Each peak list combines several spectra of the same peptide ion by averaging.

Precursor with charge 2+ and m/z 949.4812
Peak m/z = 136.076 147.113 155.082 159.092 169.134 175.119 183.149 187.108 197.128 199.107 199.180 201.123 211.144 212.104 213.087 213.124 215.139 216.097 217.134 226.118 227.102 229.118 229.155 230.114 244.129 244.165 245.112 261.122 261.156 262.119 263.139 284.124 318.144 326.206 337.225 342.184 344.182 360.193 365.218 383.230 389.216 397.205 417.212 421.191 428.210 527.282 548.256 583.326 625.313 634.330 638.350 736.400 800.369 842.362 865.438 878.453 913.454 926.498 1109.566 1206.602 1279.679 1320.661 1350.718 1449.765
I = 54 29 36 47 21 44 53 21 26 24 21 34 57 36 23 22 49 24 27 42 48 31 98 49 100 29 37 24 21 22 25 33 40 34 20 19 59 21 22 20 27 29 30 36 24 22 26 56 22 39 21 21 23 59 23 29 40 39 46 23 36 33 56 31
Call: MPGYVAGIMLESFLQGGK
Reliability: secure
Close rivals: n/a
Bonds covered: 9 of 17
Peak labels: [(136.076, "immonium Y"), (147.113, "y1+"), (187.108, "y2-NH3+"), (244.129, "y3-NH3+"), (261.156, "y3+"), (318.144, "internal PGY"), (389.216, "y4+"), (417.212, "internal PGYV"), (548.256, "b5+"), (736.400, "y7+"), (865.438, "y8+"), (1109.566, "y10+"), (1279.679, "y12+"), (1350.718, "y13+"), (1449.765, "y14+")]

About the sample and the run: Sample source (organism): Escherichia coli. The peptide ions were fragmented by HCD.